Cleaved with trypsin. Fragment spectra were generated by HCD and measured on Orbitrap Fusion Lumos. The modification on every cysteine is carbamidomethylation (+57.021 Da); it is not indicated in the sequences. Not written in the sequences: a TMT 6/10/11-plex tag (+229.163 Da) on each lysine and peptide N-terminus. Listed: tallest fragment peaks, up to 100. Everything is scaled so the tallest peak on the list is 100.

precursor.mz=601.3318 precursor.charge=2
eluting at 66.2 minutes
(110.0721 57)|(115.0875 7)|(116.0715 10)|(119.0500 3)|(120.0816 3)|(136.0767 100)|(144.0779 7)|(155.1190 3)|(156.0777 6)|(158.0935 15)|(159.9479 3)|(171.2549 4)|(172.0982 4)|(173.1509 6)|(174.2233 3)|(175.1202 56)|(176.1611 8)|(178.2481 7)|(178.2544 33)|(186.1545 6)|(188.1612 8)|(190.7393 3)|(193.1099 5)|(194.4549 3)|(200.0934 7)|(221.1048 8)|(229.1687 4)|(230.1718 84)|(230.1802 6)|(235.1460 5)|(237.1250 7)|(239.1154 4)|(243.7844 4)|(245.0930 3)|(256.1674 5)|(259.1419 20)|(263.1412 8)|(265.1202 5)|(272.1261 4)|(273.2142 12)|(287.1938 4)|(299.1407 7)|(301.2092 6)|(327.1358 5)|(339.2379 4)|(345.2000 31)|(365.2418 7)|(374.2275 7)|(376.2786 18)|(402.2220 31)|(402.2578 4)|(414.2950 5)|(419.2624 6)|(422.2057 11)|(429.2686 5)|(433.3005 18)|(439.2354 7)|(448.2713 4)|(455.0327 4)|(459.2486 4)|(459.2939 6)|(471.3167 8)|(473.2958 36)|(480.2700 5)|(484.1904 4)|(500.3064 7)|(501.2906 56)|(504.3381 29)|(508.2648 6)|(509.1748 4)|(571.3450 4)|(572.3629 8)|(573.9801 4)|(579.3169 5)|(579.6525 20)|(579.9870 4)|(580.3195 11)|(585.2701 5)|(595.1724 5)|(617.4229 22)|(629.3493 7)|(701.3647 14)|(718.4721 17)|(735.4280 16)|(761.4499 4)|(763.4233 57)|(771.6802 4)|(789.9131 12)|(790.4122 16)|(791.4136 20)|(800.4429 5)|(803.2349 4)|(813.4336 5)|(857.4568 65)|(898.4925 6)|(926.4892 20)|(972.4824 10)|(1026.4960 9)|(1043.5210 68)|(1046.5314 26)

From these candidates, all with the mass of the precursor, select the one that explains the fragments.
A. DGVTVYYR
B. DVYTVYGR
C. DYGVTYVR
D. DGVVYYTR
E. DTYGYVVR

Answer: D, DGVVYYTR.

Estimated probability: 0.98
Interpreted peaks: 175.1202 (y1+), 439.2354 (y3+), 701.3647 (y5+), 800.4429 (y6+), 857.4568 (y7+), 345.2000 (b1+), 402.2220 (b2+), 501.2906 (b3+), 763.4233 (b5+), 926.4892 (b6+), 158.0935 (y1-NH3+), 259.1419 (y2-NH3+), 422.2057 (y3-NH3+), 585.2701 (y4-NH3+), 374.2275 (a2+), 473.2958 (a3+), 735.4280 (a5+), 898.4925 (a6+), 256.1674 (int. GVV), 136.0767 (immonium Y), 230.1718 (intact tag)